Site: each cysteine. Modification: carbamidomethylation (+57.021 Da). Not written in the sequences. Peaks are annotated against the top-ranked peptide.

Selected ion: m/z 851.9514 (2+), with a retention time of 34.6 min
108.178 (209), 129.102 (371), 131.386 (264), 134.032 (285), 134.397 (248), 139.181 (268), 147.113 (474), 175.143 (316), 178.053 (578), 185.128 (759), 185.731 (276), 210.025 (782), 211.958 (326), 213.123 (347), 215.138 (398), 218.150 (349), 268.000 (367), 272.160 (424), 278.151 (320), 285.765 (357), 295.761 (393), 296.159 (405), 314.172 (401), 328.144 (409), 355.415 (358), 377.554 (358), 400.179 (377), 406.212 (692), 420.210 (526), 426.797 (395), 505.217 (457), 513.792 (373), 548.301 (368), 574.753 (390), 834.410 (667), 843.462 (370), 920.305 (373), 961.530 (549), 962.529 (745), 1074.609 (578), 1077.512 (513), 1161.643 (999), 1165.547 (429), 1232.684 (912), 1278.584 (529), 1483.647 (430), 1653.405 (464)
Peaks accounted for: 147.113 = y1, 420.210 = y4, 548.301 = y5, 961.530 = y9, 1074.609 = y10, 1161.643 = y11, 1232.684 = y12, 400.179 = b4, 129.102 = y1-H2O, 843.462 = y8-NH3, 272.160 = internal ASL
Assignment: IGNDAASLTQALKGDTK (high, 99%)
Chemical formula: C71H123N21O27
Matched intensity: 28%
Backbone bonds with an ion: 8 of 16
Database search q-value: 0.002
Order not fixed by the main ion series: I1-D4, T9-L12, G14-T16

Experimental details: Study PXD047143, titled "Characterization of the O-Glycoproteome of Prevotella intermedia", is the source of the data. The biological material was derived from Prevotella intermedia ATCC 25611 = DSM 20706. The sample: strain: ATCC 25611. Enzymatic digestion was performed using trypsin. Mass spectrometer: Orbitrap Fusion Lumos.